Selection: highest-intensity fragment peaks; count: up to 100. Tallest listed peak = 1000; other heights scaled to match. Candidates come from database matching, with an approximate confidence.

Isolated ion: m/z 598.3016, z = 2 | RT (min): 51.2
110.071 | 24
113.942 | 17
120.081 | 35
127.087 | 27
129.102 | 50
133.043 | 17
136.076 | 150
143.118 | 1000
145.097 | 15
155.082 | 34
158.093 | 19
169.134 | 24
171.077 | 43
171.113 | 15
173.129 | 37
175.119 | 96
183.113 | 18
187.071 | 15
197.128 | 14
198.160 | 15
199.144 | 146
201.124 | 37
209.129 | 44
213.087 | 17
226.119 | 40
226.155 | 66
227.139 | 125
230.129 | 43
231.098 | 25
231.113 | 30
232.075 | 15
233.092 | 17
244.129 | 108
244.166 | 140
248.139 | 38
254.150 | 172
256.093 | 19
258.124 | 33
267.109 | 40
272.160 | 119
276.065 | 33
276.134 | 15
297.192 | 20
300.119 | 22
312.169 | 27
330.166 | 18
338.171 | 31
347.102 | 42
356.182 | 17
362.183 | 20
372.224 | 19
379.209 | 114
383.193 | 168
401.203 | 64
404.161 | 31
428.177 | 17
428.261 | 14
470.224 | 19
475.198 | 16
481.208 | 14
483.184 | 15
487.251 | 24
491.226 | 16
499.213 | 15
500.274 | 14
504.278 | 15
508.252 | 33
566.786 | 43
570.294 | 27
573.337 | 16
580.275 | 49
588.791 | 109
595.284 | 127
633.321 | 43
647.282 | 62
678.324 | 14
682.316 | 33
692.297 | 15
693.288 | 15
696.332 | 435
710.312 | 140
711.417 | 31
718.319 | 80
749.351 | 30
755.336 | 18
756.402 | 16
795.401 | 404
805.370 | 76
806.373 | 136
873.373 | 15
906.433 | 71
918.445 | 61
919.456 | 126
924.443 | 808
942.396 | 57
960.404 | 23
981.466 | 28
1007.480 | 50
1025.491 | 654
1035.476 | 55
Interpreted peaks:
m/z 120.081: F immonium
m/z 143.118: a(1)+
m/z 158.093: y(1)-NH3+
m/z 171.113: b(1)+
m/z 173.129: int VT-CO
m/z 175.119: y(1)+
m/z 183.113: int VT-H2O
m/z 187.071: int EG
m/z 201.124: int VT
m/z 213.087: int TE-H2O
m/z 231.098: int TE
m/z 244.166: a(2)+
m/z 254.150: b(2)-H2O+
m/z 272.160: b(2)+
m/z 330.166: int TEV
m/z 362.183: y(3)-NH3+
m/z 379.209: y(3)+
m/z 383.193: b(3)-H2O+
m/z 401.203: b(3)+
m/z 491.226: y(4)-NH3+
m/z 500.274: b(4)+
m/z 508.252: y(4)+
m/z 595.284: y(5)+
m/z 678.324: y(6)-H2O+
m/z 696.332: y(6)+
m/z 795.401: y(7)+
m/z 906.433: y(8)-H2O+
m/z 924.443: y(8)+
m/z 1007.480: y(9)-H2O+
m/z 1025.491: y(9)+
Peptide candidates:
1. [Carbamidomethyl]-ITEVTSEGFR	85%
Modifications: carbamidomethylation on the N-terminus
Calculated monoisotopic mass: 1194.5881 Da
Intensity explained: 62%
Cleavages seen: 8 of 9
Protein: Collagen alpha-1(XII) chain (COL12A1, Q99715)
Position in protein: 1663-1672
Organism: Homo sapiens
Neutral mass: 1194.589 Da
Stretches of unproven order: G8-F9

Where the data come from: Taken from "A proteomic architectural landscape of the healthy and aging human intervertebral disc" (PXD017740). Species of origin: Homo sapiens. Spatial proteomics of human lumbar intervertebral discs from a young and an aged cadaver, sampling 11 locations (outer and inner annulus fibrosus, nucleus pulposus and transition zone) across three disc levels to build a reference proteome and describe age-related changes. Sample details: material: intervertebral disc; extract: 4M guanidine hydrochloride extract, tryptic peptides; fraction: high pH reversed-phase fraction 2. Digestion: trypsin. Instrument and fragmentation method: Orbitrap Fusion Lumos, HCD.